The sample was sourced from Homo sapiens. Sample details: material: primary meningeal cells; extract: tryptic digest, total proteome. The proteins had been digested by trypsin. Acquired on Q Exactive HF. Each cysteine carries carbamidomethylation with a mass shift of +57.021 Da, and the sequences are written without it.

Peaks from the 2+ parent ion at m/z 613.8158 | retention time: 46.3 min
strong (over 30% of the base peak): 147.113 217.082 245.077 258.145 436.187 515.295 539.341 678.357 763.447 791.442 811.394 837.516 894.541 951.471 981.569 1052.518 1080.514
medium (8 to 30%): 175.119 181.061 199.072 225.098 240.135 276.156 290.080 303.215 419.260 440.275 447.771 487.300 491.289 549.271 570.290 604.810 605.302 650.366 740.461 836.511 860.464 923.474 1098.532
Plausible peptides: {"RGTTVYLCEK": "very high"}
Calculated monoisotopic mass: 1225.6125 Da; Cleavages seen: 5 of 9; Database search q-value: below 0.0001; From protein: Exosome complex exonuclease RRP44 (DIS3, Q9Y2L1); Location: 526-535; Species: Homo sapiens; Measured neutral mass: 1225.617 Da; Stretches of unproven order: R1-V5
Ions assigned:
- b6, 678.36
- b7, 791.44
- a7, 763.45
- b5, 515.30
- y3, 436.19
- y2-H2O, 258.15
- y9-H2O, 1052.52
- b9, 1080.51
- y1, 147.11
- b8, 951.47
- a8, 923.47
- y2, 276.16
- a6, 650.37
- y4, 549.27
- int. CE, 290.08
- a5, 487.30
- p-NH3++, 605.30
- p-H2O++, 604.81